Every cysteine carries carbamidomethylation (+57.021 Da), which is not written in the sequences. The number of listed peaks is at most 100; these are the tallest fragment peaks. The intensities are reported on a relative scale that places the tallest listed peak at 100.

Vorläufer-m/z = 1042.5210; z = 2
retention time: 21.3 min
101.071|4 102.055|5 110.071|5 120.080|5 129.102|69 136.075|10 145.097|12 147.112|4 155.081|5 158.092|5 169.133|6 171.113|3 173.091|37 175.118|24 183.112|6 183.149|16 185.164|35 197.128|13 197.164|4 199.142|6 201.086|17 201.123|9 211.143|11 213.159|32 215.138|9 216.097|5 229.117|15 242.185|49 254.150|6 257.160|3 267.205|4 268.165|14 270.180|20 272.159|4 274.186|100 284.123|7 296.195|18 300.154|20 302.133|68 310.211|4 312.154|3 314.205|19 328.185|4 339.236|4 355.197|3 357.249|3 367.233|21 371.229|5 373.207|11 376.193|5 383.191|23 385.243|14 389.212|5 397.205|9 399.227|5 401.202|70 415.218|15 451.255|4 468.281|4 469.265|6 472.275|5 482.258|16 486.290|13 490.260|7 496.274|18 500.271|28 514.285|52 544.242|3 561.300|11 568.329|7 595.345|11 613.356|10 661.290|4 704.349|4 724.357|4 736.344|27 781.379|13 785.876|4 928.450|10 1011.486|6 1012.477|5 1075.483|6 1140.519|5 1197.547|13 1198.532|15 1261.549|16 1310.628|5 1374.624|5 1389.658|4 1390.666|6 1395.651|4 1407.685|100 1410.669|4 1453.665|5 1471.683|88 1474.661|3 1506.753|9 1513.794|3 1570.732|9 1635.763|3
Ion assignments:
274.186 y2
1407.685 y13-CH4SO
1471.683 y13
401.202 int. TAEV
302.133 int. TAE
514.285 b5
185.164 a2
213.159 b2
736.344 y13 2+
175.118 y1
367.233 b4-H2O
300.154 int. AEV
314.205 b3
496.274 b5-H2O
296.195 b3-H2O
1261.549 y11
415.218 int. ITAE
268.165 int. PLG
385.243 b4
781.379 y7
1197.547 y11-CH4SO
486.290 a5
561.300 y5
595.345 b6-H2O
928.450 y8
613.356 b6
136.075 imm. Y
397.205 int. AEVP
1506.753 y14-CH4SO
490.260 y4
284.123 int. TAE-H2O
1011.486 y9-CH4SO
1075.483 y9
1374.624 y12
389.212 y3
120.080 imm. F
1140.519 y10-CH4SO
1310.628 y12-CH4SO
102.055 imm. E
158.092 y1-NH3
1453.665 y13-H2O
704.349 y13-CH4SO 2+
785.876 y14 2+
310.211 int. VPL
724.357 y6
257.160 y2-NH3
357.249 a4
544.242 int. PLGEM(+15.99)
Top candidate: VITAEVPLGEM(+15.99)FGYATDVR
P(correct): 0.99
Monoisotopic mass: 2083.0296 Da
Mass error: -1.0 ppm
Matched intensity: 64%
Bonds covered: 16 of 18
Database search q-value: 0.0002
Order taken from the database: V1-I2, G9-E10

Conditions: The protease here was trypsin. Setup: Q Exactive HF, HCD.